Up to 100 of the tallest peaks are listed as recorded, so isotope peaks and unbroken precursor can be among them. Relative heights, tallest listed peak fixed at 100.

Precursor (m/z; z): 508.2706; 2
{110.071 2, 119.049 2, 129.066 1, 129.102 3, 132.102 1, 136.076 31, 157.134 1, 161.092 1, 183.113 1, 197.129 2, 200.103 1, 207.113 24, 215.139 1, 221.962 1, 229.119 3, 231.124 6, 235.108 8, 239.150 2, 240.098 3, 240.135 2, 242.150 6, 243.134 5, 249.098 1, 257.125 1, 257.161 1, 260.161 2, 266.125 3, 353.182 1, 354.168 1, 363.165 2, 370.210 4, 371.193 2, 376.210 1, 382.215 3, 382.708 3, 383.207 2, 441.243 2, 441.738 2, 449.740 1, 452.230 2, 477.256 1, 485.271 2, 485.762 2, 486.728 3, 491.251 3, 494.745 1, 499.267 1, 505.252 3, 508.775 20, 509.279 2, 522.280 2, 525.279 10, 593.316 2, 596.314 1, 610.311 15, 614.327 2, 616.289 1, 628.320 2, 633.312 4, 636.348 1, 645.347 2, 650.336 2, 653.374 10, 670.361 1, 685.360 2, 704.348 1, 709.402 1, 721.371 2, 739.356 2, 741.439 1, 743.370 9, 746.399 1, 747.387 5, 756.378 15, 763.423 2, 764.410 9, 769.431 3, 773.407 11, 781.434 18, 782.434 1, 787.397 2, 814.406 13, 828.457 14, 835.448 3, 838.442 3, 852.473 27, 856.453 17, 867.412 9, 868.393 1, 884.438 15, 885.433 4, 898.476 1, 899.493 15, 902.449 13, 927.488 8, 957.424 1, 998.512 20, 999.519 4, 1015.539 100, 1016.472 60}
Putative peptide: YAQKHQQL
Confidence: 99%
Lower-ranked matches: none close
Modified residues: none
Elemental formula: C45H70N14O13
Monoisotopic mass: 1014.5247 Da
Precursor error: +1.9 ppm
Protein: E3 ubiquitin-protein ligase TRIM33 (TRIM33, Q9UPN9)
Observed mass: 1014.527 Da
Stretches of unproven order: none
Assignments: immonium H (110.071); y1 (132.102); immonium Y (136.076); a2 (207.113); b2 (235.108); y2-H2O (242.150); y2-NH3 (243.134); y2 (260.161); b3 (363.165); y3-H2O (370.210); y3-NH3 (371.193); y6-NH3++ (382.708); y6-NH3++ 13C (383.207); precursor-H2O++ (499.267); internal QKHQ (522.280); y4 (525.279); b5-H2O (610.311); b5 (628.320); y5-NH3 (636.348); y5 (653.374); b6-NH3 (739.356); b6 (756.378); y6-NH3 (764.410); y6 (781.434); y6 13C (782.434); y7-NH3 (835.448); y7 (852.473); b7-NH3 (867.412); b7 (884.438); precursor (1015.539)

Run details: Organism of origin: Homo sapiens. Sample details: material: primary tumor tissue (large intestine); clinical group: colorectal adenocarcinoma; extract: HLA class I peptides (W6/32 immunoprecipitation). The peptides were not produced by a protease digestion step. Instrument for these spectra: Orbitrap Ascend.